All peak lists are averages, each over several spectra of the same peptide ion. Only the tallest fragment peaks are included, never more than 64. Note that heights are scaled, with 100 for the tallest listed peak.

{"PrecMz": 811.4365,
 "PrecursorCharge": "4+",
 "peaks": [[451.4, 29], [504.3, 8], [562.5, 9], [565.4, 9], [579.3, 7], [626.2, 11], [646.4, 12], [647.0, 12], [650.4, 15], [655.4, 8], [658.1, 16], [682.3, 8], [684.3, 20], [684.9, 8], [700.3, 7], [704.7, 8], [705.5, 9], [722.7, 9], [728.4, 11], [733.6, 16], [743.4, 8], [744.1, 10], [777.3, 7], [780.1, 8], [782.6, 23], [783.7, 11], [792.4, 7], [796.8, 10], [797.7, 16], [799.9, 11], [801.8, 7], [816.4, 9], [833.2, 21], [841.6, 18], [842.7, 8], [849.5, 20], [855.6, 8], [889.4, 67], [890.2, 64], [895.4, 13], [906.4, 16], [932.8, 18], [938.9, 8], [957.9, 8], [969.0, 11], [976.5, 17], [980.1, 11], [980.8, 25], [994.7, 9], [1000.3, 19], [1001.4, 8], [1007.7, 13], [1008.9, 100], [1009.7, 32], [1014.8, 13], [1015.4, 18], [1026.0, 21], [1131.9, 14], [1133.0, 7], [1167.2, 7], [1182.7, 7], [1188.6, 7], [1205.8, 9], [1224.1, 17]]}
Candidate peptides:
* [iTRAQ8plex]-DASFYGGHGIVGAQIPLGC[Carbamidomethyl]GLAFAQK[iTRAQ8plex] (90%)
Molecular formula: C133[13C]14H228N38[15N]2O40S | Monoisotopic mass: 3241.7168 Da | Explained intensity: 16% | Bond coverage: 8 of 25 | Source protein: Pyruvate dehydrogenase E1 component subunit alpha-2, mitochondrial (IAR4, Q8H1Y0) | Protein's organism: Arabidopsis thaliana | Residues whose order the peaks leave open: D1-I10, V11-Q14, I15-L17, G18-G20, L21-A22
What each peak is: 451.4 y(1); 562.5 y(2)-NH3; 579.3 y(2); 650.4 y(3); 655.4 b(10)^2; 733.6 b(12)^2 or y(11)^2; 797.7 y(4); 833.2 b(14)^2; 994.7 b(17)^2; 1131.9 b(20)^2; 1224.1 b(22)^2

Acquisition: Sample source (organism): Arabidopsis thaliana. Fragmentation used: CID. Fragment masses are of low resolution, good to about 0.5 m/z.